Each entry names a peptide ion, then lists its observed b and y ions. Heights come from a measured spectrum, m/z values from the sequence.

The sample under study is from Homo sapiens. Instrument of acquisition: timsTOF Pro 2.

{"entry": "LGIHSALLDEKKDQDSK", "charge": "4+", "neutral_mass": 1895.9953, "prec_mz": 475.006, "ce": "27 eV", "productMz": [234.145, 421.256, 424.727, 489.249, 508.288, 546.762, 579.325, 592.257, 603.304, 659.846, 692.409, 695.365, 720.352, 738.881, 807.410, 848.447, 1092.517], "y": [790, 536, 999, 620, 777, 947, 731, 673, 614, 810, 548, 600, 600, 646, 411, 235, 340], "label": ["y2", "b4", "y7++", "y8++", "b5", "y9++", "b6", "y5", "y10++", "y11++", "b7", "y12++", "y6", "y13++", "y14++", "y7", "y9"]}

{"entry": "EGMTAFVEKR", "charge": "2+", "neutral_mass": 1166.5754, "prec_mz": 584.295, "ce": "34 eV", "productMz": [303.214, 531.325, 678.393, 749.430, 850.478, 981.519, 1038.540], "y": [924, 547, 568, 814, 999, 219, 315], "label": ["y2", "y4", "y5", "y6", "y7", "y8", "y9"]}

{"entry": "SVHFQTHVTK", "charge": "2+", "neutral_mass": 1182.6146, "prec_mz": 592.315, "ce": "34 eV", "productMz": [248.160, 324.167, 347.229, 471.235, 484.288, 599.294, 700.341, 713.394, 837.400, 860.462, 936.469, 997.521, 1037.516], "y": [660, 923, 517, 923, 999, 491, 576, 372, 533, 576, 483, 601, 500], "label": ["y2", "b3", "y3", "b4", "y4", "b5", "b6", "y6", "b7", "y7", "b8", "y8", "b9"]}

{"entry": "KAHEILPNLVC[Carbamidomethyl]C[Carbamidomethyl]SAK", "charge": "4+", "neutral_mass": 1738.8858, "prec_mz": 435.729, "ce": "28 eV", "productMz": [290.166, 305.182, 337.198, 346.708, 395.235, 452.256, 465.213, 466.241, 476.223, 579.325, 625.243, 692.409, 724.312, 837.396, 903.505, 951.439, 1016.589], "y": [670, 683, 500, 730, 808, 670, 611, 539, 710, 460, 999, 979, 138, 500, 513, 309, 66], "label": ["b5++", "y3", "b3", "b6++", "b7++", "b8++", "y4", "b4", "y8++", "b5", "y5", "b6", "y6", "y7", "b8", "y8", "b9"]}

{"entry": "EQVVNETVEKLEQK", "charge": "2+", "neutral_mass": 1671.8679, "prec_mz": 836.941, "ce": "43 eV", "productMz": [357.177, 456.245, 517.298, 899.447, 974.552, 1217.637], "y": [999, 416, 191, 425, 583, 250], "label": ["b3", "b4", "y4", "b8", "y8", "y10"]}

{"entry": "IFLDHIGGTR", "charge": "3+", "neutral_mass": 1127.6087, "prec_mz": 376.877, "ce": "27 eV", "productMz": [333.188, 390.210, 434.735, 503.294, 640.353, 755.379, 868.464], "y": [533, 694, 450, 999, 305, 278, 272], "label": ["y3", "y4", "y8++", "y5", "y6", "y7", "y8"]}

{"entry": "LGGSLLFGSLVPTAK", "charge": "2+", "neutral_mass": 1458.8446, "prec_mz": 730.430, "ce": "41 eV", "productMz": [218.150, 228.134, 315.166, 319.198, 416.250, 428.250, 515.319, 541.334, 628.403, 688.403, 715.435, 772.456, 919.525, 1032.609, 1145.693, 1232.725, 1289.746, 1346.768], "y": [999, 580, 41, 511, 898, 336, 341, 262, 378, 97, 396, 451, 898, 405, 258, 203, 41, 143], "label": ["y2", "b3", "b4", "y3", "y4", "b5", "y5", "b6", "y6", "b7", "y7", "y8", "y9", "y10", "y11", "y12", "y13", "y14"]}

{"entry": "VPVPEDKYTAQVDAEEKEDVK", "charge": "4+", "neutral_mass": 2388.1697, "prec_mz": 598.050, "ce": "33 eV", "productMz": [246.181, 296.197, 474.238, 490.251, 618.346, 637.319, 680.833, 721.862, 731.357, 747.388, 765.414, 812.889, 876.431, 934.450, 947.468, 998.971, 1047.497, 1062.495, 1161.563, 1289.622, 1360.659, 1461.707], "y": [448, 571, 779, 389, 344, 467, 590, 999, 448, 558, 467, 298, 428, 175, 396, 474, 435, 305, 396, 279, 532, 58], "label": ["y2", "b3", "y8++", "y4", "y5", "b6", "y12++", "b13++", "y13++", "y6", "b7", "y14++", "y7", "y16++", "y8", "y17++", "y18++", "y9", "y10", "y11", "y12", "y13"]}

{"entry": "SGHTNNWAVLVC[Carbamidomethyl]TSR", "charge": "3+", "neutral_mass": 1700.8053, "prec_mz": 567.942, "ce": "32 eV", "productMz": [282.120, 311.652, 368.195, 383.167, 434.688, 523.229, 611.253, 622.298, 735.382, 797.333, 834.450, 868.370, 905.487, 967.438], "y": [449, 535, 602, 359, 574, 454, 430, 999, 469, 401, 789, 870, 253, 263], "label": ["b3", "y5++", "y6++", "b4", "b8++", "y4", "b6", "y5", "y6", "b7", "y7", "b8", "y8", "b9"]}